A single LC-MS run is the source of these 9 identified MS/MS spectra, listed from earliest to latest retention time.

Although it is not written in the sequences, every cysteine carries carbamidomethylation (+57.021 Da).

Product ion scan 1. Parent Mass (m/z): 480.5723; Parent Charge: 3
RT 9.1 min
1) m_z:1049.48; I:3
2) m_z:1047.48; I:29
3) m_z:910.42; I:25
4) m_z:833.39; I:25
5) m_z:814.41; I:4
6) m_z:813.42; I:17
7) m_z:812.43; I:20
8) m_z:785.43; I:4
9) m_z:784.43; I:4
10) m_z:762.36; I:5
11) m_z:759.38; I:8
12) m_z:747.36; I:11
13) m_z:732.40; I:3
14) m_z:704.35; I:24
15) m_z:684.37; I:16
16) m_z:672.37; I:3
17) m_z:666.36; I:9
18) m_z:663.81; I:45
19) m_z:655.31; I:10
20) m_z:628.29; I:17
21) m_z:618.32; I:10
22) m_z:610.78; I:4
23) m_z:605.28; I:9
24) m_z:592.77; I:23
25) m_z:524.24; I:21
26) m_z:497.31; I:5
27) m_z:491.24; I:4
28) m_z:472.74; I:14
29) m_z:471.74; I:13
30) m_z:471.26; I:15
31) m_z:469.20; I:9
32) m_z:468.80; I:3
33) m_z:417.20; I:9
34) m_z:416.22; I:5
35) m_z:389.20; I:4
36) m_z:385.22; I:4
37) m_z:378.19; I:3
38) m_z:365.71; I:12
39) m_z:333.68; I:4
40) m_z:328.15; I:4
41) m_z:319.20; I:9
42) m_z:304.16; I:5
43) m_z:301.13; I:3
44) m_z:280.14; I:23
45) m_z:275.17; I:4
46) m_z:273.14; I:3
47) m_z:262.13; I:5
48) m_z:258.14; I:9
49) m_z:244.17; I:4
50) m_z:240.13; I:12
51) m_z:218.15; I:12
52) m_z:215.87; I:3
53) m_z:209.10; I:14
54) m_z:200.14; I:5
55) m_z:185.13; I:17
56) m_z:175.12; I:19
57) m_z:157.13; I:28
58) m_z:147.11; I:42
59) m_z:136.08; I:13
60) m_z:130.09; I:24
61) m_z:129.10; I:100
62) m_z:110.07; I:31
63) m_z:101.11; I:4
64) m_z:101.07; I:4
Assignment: IAAHHYENNATAK - 99%
Mods: none
Precursor neutral mass: 1438.695 Da
Residues the ladder does not order: N8-A10
Identified fragments:
101.11 → K immonium
110.07 → H immonium
129.10 → y1-H2O
130.09 → y1-NH3
136.08 → Y immonium
147.11 → y1
157.13 → a2
185.13 → b2
200.14 → y2-H2O
209.10 → int. AH
218.15 → y2
273.14 → int. HY-CO
280.14 → int. AAH
301.13 → int. HY
319.20 → y3
417.20 → int. AAHH
524.24 → y9 2+
592.77 → y10 2+
618.32 → y6
628.29 → y11 2+
663.81 → y12 2+
747.36 → y7
910.42 → y8
1047.48 → y9

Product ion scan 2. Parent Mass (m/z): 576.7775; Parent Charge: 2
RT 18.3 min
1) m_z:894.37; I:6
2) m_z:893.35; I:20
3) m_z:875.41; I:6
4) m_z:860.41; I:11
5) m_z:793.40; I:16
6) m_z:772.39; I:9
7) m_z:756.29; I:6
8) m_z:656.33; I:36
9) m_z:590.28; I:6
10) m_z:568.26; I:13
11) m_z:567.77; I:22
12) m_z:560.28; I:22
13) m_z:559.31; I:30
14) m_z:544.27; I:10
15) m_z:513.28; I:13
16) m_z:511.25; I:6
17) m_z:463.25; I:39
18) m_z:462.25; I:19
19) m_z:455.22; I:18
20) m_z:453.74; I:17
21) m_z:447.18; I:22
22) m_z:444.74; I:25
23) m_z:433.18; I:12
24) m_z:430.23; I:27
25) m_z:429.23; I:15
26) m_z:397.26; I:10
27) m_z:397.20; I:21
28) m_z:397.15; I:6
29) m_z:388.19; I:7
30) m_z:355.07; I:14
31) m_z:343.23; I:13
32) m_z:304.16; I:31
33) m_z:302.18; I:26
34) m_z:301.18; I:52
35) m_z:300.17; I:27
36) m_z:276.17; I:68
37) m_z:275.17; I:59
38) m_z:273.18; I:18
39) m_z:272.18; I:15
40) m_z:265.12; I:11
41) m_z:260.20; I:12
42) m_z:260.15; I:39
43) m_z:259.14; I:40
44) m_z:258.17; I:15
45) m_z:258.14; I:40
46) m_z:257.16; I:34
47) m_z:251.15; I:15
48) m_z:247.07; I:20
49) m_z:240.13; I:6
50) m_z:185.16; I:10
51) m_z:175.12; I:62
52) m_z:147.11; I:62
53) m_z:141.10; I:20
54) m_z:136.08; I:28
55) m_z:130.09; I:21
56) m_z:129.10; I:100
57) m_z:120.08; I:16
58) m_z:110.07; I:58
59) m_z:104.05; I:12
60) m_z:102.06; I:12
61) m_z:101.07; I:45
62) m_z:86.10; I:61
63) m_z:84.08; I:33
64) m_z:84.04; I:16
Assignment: MDLHSGDHIK - 99%
Mods: none
Precursor neutral mass: 1151.540 Da
Residues the ladder does not order: M1-D2, S5-D7
Identified fragments:
84.08 → K-NH3 immonium
86.10 → L/I immonium
104.05 → M immonium
110.07 → H immonium
129.10 → y1-H2O
130.09 → y1-NH3
147.11 → y1
247.07 → b2
260.20 → y2
397.15 → int. HSGD
397.20 → y7 2+
397.26 → y3
444.74 → y8-H2O 2+
447.18 → b8 2+
453.74 → y8 2+
567.77 → p-H2O 2+
568.26 → p-NH3 2+
656.33 → y6
756.29 → b7
793.40 → y7
893.35 → b8

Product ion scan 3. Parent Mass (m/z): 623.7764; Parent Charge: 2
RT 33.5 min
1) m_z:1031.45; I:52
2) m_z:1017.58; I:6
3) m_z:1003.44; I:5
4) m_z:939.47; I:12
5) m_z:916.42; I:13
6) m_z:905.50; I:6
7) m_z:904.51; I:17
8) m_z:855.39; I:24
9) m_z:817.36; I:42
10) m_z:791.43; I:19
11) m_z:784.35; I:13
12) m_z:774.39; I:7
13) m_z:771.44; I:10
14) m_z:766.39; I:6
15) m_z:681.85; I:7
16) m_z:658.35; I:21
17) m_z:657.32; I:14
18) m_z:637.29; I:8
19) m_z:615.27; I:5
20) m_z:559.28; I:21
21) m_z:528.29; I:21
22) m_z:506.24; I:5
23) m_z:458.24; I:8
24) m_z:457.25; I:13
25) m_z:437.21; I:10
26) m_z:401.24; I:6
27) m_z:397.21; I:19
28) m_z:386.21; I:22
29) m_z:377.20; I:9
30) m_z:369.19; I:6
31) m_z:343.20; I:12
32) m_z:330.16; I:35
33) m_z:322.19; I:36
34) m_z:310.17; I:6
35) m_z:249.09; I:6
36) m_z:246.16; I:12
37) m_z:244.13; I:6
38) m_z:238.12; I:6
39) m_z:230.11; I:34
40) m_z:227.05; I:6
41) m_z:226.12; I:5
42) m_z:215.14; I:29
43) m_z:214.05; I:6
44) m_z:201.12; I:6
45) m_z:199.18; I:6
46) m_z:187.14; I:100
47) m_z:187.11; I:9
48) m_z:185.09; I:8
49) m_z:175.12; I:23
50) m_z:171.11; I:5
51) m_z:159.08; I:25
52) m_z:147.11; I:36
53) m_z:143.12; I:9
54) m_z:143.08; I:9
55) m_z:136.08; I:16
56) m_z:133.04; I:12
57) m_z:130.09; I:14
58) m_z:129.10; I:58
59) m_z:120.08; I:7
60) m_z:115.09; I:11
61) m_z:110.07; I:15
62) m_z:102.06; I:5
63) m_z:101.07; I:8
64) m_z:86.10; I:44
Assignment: AATM[+15.9949]AFMETEK via the M+1 peak - 90%
Mods: oxidation on M4
Precursor neutral mass: 1245.538 Da (M+1 peak)
Residues the ladder does not order: T9-E10
Identified fragments:
102.06 → E immonium
115.09 → a2
120.08 → F immonium
129.10 → y1-H2O
130.09 → y1-NH3
143.08 → b2
147.11 → y1
226.12 → b3-H2O
244.13 → b3
377.20 → y3
506.24 → y4
637.29 → y5
784.35 → y6
855.39 → y7
Further peaks fit a co-eluting peptide: TIDVCEAAPNR/2 at m/z 623.30, with y1 175.12, b2 215.14, b3 330.16, y3 386.21, y4 457.25, y5 528.29, y6 657.32, y7 817.36, y8 916.42, y9 1031.45

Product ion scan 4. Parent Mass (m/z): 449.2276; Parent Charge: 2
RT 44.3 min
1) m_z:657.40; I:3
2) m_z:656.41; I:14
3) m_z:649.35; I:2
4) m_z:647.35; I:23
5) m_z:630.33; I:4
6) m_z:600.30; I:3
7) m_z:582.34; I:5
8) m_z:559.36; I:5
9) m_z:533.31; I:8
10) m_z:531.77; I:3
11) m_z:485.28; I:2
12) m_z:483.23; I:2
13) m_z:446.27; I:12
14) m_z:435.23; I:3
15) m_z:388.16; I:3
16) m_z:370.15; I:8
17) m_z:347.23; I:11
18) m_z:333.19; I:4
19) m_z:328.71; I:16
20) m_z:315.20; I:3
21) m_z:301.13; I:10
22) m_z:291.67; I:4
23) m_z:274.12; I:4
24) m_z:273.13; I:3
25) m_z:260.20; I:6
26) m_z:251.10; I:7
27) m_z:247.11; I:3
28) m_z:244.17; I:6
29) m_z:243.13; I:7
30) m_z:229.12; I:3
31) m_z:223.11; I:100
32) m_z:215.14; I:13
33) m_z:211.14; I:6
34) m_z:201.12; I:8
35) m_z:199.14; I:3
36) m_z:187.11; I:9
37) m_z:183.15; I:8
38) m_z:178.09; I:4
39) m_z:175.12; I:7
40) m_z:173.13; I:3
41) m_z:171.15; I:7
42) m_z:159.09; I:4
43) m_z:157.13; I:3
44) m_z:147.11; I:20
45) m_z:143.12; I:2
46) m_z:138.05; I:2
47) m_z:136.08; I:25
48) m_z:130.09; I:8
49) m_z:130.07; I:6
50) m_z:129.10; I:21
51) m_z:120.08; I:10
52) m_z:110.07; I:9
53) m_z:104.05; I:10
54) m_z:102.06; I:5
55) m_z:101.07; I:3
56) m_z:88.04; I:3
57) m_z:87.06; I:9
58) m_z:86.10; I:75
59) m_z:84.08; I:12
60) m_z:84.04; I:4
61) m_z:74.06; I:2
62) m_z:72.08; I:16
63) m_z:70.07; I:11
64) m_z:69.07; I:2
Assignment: SYNWSIK - 99%
Mods: none
Precursor neutral mass: 896.441 Da
Residues the ladder does not order: S1-Y2
Identified fragments:
84.08 → K-NH3 immonium
86.10 → L/I immonium
87.06 → N immonium
129.10 → y1-H2O
130.09 → y1-NH3
136.08 → Y immonium
147.11 → y1
159.09 → W immonium
173.13 → int. SI-CO
201.12 → int. SI
223.11 → a2
251.10 → b2
260.20 → y2
273.13 → int. NW-CO
274.12 → int. WS
301.13 → int. NW
347.23 → y3
370.15 → int. NWS-H2O
388.16 → int. NWS
533.31 → y4
630.33 → y5-NH3
647.35 → y5

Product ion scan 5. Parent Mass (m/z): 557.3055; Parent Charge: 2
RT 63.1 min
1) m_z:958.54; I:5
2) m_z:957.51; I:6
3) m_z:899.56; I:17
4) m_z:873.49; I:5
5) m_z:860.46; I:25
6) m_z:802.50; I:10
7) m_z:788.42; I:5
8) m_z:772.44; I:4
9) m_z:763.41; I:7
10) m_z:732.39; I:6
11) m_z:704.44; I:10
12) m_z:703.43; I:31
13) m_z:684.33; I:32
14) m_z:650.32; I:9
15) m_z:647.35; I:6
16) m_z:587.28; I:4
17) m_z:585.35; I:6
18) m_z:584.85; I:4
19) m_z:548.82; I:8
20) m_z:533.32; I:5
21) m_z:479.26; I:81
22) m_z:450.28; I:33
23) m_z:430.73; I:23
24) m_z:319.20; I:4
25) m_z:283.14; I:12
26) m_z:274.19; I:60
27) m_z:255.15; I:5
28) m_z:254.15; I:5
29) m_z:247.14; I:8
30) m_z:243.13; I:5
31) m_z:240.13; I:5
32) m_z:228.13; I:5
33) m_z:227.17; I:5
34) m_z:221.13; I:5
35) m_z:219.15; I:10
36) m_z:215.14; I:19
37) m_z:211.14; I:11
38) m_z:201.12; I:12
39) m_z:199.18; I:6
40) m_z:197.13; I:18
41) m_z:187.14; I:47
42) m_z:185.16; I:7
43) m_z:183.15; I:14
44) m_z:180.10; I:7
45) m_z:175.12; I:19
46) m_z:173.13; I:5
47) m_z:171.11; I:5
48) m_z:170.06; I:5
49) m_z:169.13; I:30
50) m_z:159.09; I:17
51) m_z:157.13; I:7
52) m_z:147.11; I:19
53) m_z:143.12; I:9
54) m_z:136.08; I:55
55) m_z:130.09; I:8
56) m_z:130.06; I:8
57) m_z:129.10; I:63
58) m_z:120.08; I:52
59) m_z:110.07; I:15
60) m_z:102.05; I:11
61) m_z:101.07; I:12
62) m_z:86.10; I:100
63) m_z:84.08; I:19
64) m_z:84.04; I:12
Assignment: GVPPLFNDVR - 99%
Mods: none
Precursor neutral mass: 1112.596 Da
Residues the ladder does not order: G1-V2, F6-D8
Identified fragments:
86.10 → L/I immonium
120.08 → F immonium
129.10 → a2
169.13 → int. VP-CO
175.12 → y1
183.15 → int. PL-CO
197.13 → int. VP
211.14 → int. PL
254.15 → b3
274.19 → y2
430.73 → y7 2+
479.26 → y8 2+
587.28 → int. PLFND
650.32 → y5
684.33 → int. PPLFND
763.41 → y6
860.46 → y7
957.51 → y8
Further peaks fit a co-eluting peptide: TLPVGILTTAK/2 at m/z 557.35, with y1 147.11, b2 215.14, y3 319.20, y7 703.43, y8 802.50, y9 899.56

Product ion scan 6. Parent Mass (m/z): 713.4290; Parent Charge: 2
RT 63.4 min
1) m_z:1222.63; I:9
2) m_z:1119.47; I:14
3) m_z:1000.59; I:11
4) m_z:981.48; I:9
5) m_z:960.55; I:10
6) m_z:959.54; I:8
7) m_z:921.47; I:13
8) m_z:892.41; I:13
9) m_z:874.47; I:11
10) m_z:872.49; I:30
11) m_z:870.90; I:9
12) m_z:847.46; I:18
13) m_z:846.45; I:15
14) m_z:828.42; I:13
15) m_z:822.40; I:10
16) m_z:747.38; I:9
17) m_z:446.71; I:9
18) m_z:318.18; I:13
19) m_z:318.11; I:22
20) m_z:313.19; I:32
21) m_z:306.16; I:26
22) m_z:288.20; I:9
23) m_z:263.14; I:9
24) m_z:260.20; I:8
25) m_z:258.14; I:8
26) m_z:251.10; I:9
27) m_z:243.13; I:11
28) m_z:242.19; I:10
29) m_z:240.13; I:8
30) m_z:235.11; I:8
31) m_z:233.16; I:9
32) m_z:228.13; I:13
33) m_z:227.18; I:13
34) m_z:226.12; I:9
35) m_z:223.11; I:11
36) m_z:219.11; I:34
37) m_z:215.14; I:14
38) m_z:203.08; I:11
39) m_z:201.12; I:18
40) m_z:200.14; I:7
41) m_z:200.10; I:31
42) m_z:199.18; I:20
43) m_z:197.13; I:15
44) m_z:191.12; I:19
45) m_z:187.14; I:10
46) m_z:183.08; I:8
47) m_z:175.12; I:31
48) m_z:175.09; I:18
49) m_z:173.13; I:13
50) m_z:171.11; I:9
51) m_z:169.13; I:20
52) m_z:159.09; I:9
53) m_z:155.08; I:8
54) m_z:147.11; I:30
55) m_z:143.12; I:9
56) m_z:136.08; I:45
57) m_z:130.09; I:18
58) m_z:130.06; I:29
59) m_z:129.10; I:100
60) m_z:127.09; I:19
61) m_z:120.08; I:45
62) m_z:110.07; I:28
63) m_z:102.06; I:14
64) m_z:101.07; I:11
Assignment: AQLLKPELLCLK - 99%
Mods: only the fixed ones
Precursor neutral mass: 1424.843 Da
Residues the ladder does not order: A1-Q2, P6-C10
Identified fragments:
101.07 → Q immonium
102.06 → E immonium
129.10 → y1-H2O
130.09 → y1-NH3
147.11 → y1
183.08 → b2-NH3
200.10 → b2
242.19 → y2-H2O
260.20 → y2
313.19 → b3
872.49 → y7
1000.59 → y8

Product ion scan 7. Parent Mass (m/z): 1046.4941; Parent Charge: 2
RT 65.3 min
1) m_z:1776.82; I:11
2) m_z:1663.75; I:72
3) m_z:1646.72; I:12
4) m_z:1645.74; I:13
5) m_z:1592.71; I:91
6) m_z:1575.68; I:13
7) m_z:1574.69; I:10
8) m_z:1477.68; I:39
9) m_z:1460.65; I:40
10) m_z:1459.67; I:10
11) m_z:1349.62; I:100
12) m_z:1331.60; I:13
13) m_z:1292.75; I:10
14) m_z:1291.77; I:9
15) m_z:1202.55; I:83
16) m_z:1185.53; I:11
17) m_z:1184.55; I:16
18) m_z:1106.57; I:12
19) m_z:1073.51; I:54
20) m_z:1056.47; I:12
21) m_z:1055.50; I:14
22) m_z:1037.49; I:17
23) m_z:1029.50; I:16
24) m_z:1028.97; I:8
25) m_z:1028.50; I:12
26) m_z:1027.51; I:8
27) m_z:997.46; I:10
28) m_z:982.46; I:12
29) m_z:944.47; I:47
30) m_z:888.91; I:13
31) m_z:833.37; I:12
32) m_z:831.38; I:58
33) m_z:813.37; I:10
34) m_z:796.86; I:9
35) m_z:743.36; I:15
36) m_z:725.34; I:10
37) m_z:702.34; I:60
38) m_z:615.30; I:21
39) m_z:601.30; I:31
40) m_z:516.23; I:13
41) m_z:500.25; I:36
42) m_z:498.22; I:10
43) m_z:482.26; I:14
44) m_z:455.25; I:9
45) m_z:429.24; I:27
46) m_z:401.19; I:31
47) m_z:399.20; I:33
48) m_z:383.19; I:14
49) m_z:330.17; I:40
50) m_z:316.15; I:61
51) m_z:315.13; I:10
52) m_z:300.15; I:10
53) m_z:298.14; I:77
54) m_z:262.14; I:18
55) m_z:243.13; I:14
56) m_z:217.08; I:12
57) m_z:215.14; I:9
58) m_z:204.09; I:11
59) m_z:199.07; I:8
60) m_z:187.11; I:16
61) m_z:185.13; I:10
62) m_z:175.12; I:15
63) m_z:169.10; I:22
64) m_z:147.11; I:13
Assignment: VSELADQFEELETTTHDK - 99%
Mods: none
Precursor neutral mass: 2090.974 Da
Residues the ladder does not order: V1-S2
Identified fragments:
147.11 → y1
169.10 → b2-H2O
185.13 → int. LA
187.11 → b2
199.07 → int. SE-H2O
215.14 → int. EL-CO
217.08 → int. SE
243.13 → int. EL
262.14 → y2
298.14 → b3-H2O
300.15 → int. LAD
315.13 → int. ADQ
316.15 → b3
330.17 → int. SEL
399.20 → y3
429.24 → b4
482.26 → b5-H2O
500.25 → y4
601.30 → y5
615.30 → b6
702.34 → y6
725.34 → b7-H2O
743.36 → b7
796.86 → y13 2+
813.37 → y7-H2O
831.38 → y7
888.91 → y15 2+
944.47 → y8
1037.49 → p-H2O 2+
1055.50 → y9-H2O
1056.47 → y9-NH3
1073.51 → y9
1184.55 → y10-H2O
1185.53 → y10-NH3
1202.55 → y10
1331.60 → y11-H2O
1349.62 → y11
1459.67 → y12-H2O
1460.65 → y12-NH3
1477.68 → y12
1574.69 → y13-H2O
1645.74 → y14-H2O
1646.72 → y14-NH3
1663.75 → y14
1776.82 → y15

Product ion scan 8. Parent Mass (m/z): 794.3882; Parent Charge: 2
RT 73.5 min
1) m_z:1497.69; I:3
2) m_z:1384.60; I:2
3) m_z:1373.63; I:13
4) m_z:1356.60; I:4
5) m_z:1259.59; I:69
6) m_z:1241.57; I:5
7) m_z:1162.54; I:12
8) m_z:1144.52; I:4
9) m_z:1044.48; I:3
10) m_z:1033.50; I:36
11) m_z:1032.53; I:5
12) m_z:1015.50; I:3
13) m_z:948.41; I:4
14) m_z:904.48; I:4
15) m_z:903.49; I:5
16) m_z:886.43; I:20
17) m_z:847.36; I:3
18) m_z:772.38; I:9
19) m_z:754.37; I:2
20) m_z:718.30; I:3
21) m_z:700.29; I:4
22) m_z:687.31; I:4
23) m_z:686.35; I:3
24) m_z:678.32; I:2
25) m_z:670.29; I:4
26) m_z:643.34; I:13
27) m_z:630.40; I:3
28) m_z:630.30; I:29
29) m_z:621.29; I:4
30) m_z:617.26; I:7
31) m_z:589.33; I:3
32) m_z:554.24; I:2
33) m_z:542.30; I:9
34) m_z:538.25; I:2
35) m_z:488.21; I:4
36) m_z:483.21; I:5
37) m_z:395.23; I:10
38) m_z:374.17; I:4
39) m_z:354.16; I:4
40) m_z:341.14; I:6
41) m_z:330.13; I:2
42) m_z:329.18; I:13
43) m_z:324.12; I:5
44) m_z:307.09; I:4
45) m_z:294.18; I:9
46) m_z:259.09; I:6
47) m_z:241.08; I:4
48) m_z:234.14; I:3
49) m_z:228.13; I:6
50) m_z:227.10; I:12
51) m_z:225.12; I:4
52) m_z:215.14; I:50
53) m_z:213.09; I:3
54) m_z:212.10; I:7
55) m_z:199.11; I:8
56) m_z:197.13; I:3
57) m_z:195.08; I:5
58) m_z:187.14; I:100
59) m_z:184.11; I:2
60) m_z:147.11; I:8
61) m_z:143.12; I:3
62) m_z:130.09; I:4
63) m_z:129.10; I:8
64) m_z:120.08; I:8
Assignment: TLNPEFNETFTFK - 99%
Mods: none
Precursor neutral mass: 1586.762 Da
Residues the ladder does not order: T1-L2
Identified fragments:
120.08 → F immonium
129.10 → y1-H2O
130.09 → y1-NH3
147.11 → y1
184.11 → int. NP-CO
187.14 → a2
197.13 → b2-H2O
199.11 → int. PE-CO
212.10 → int. NP
215.14 → b2
227.10 → int. PE
228.13 → int. LN
294.18 → y2
329.18 → b3
341.14 → int. NPE
374.17 → int. PEF
395.23 → y3
488.21 → int. NPEF
538.25 → b5-NH3
542.30 → y4
617.26 → int. PEFNE
621.29 → y10-H2O 2+
630.30 → y10 2+
643.34 → y5
678.32 → y11-H2O 2+
687.31 → y11 2+
718.30 → int. PEFNET
754.37 → y6-H2O
772.38 → y6
886.43 → y7
1033.50 → y8
1144.52 → y9-H2O
1162.54 → y9
1241.57 → y10-H2O
1259.59 → y10
1356.60 → y11-NH3
1373.63 → y11

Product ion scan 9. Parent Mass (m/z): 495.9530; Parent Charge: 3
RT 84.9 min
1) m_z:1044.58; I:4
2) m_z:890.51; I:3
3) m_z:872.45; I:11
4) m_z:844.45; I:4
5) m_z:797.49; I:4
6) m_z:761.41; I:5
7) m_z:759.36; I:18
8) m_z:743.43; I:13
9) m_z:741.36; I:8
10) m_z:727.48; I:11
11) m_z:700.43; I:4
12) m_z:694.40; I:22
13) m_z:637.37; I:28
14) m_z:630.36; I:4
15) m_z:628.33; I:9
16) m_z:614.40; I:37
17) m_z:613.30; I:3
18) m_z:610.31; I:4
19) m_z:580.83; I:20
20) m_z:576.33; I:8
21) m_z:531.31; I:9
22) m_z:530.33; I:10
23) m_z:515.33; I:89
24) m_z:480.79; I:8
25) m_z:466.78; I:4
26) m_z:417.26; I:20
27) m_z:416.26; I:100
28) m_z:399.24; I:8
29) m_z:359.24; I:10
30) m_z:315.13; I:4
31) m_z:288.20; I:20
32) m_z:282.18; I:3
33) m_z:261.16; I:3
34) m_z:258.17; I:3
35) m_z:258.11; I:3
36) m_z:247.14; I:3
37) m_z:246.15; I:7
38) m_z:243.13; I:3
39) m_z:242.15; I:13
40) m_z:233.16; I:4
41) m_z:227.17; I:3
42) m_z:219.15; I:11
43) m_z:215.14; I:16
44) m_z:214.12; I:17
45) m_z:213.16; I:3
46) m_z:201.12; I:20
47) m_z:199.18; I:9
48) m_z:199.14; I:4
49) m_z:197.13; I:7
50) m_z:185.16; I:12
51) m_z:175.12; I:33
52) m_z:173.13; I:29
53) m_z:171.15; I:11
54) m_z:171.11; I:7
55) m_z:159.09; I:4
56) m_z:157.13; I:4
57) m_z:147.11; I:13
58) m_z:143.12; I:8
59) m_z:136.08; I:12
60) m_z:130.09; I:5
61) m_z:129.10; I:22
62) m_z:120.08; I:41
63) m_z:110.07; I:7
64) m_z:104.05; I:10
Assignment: SLIQEGMIVVGLAR - 99%
Mods: none
Precursor neutral mass: 1484.837 Da
Residues the ladder does not order: S1-L2, I3-Q4, E5-G6
Identified fragments:
104.05 → M immonium
143.12 → int. GL-CO
171.11 → int. GL
171.15 → int. VV-CO
173.13 → a2
175.12 → y1
185.16 → int. IV-CO
199.14 → int. VV
199.18 → int. LI-CO
201.12 → b2
213.16 → int. IV
227.17 → int. LI
242.15 → int. IQ
246.15 → y2
258.11 → int. QE
258.17 → y5 2+
315.13 → int. QEG
359.24 → y3
416.26 → y4
515.33 → y5
610.31 → b6-H2O
614.40 → y6
628.33 → b6
727.48 → y7
741.36 → b7-H2O
759.36 → b7
844.45 → a8
872.45 → b8
1044.58 → y10

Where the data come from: The sample material stems from Nasonia vitripennis. The protease here was trypsin. MS/MS acquired on Q Exactive HF.